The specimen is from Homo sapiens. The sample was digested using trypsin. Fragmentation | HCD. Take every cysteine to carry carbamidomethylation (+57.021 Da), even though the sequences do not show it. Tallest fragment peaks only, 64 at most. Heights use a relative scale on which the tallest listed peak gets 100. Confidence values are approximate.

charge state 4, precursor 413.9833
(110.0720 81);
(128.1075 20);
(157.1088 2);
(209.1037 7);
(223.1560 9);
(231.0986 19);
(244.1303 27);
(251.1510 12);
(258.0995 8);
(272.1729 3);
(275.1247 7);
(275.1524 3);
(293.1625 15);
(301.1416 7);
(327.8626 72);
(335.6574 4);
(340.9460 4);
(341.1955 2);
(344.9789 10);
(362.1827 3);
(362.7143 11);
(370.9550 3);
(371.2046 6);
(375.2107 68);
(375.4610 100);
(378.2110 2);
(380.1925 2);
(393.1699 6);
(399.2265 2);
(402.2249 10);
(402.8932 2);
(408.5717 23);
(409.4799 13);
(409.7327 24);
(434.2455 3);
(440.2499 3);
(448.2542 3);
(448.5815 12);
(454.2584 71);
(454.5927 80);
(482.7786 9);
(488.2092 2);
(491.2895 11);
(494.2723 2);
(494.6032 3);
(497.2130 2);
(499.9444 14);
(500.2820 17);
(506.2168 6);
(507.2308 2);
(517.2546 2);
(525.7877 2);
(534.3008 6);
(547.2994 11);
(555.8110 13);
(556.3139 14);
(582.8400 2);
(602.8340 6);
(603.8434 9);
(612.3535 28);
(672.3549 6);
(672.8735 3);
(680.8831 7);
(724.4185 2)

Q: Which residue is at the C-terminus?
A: R (arginine).

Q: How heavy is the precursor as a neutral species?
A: 1651.904 Da, found by subtracting 1.00728 from the m/z and multiplying the difference by 4.

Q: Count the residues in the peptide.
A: 13 residues.

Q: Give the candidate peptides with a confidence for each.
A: [Acetyl]-IHHLETRPAQRPR
Reliability: strong, 95%
Close rivals: none close

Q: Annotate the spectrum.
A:
| m/z | ion |
|---|---|
| 375.4610 | y12 4+ 13C |
| 110.0720 | H immonium |
| 454.5927 | y11 3+ 13C |
| 327.8626 | y8 3+ |
| 454.2584 | y11 3+ |
| 375.2107 | y12 4+ |
| 612.3535 | y10 2+ |
| 409.7327 | precursor-H2O 4+ 13C |
| 408.5717 | y10 3+ |
| 128.1075 | a1 |
| 231.0986 | int. ET |
| 500.2820 | int. LETR |
| 293.1625 | b2 |
| 556.3139 | y9 2+ 13C |
| 499.9444 | y12 3+ |
| 555.8110 | y9 2+ |
| 409.4799 | precursor-H2O 4+ |
| 251.1510 | int. HL |
| 491.2895 | y8 2+ |
| 547.2994 | y9-NH3 2+ |
| 362.7143 | y6 2+ |
| 402.2249 | a3 |
| 223.1560 | int. HL-CO |
| 603.8434 | y10-NH3 2+ |
| 482.7786 | y8-NH3 2+ |
| 680.8831 | y11 2+ |
| 275.1247 | int. HH |
| 672.3549 | b5 |
| 340.9460 | y11 4+ |
| 272.1729 | y2 |
| 362.1827 | int. HLE-H2O |
| 275.1524 | b2-H2O |
| 157.1088 | y1-H2O |
| 724.4185 | y6 |
| 380.1925 | int. HLE |
| 341.1955 | y11 4+ 13C |
| 517.2546 | int. HHLE |